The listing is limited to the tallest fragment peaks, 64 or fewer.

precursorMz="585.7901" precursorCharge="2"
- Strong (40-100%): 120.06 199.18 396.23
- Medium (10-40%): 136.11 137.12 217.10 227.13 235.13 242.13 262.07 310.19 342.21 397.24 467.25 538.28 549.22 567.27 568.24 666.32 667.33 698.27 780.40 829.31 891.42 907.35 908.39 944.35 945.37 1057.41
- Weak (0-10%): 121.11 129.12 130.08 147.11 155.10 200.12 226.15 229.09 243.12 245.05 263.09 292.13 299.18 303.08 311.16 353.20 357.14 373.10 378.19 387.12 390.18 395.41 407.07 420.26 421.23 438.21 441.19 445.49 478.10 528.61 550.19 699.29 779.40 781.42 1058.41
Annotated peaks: {"y(1)+ +K[+8.0142]": 155.10, "y(2)+ +S": 242.13, "y(3)+ +G": 299.18, "y(4)+ +P": 396.23, "y(5)+ +A": 467.25, "y(6)+ +A": 538.28, "y(7)+ +C[+57.0215]": 698.27, "y(8)+ +M": 829.31, "y(9)+ +D": 944.35, "y(10)+ +L": 1057.41, "b(2)+ +IL": 227.13, "b(3)+ +D": 342.21, "y(4)-H2O+": 378.19, "a(2)+": 199.18, "y(4)+ M+1": 397.24, "y(7)+ M+1": 699.29, "y(9)+ M+1": 945.37, "y(10)+ M+1": 1058.41}
First choice: ILDMC[+57.0215]AAPGSK[+8.0142]
Probability: 99%
Modifications: carbamidomethylation on C5 and a heavy SILAC label on K11; Theoretical neutral mass: 1169.5664 Da; Precursor mass error: -0.7 ppm; Matched intensity: 45%; Cleavages seen: 10 of 10; Source protein: RNA cytosine C(5)-methyltransferase NSUN2 (NSUN2, Q08J23); Position in protein: 180-190; Species: Homo sapiens; Observed mass: 1169.566 Da; Residues the ladder does not order: none

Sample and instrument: In terms of species, the sample is from Homo sapiens. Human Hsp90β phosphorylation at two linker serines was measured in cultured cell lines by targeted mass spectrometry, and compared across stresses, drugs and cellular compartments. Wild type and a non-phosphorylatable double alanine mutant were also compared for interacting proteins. Instrument used: Orbitrap Fusion. Fragment m/z values are accurate only to about 0.5.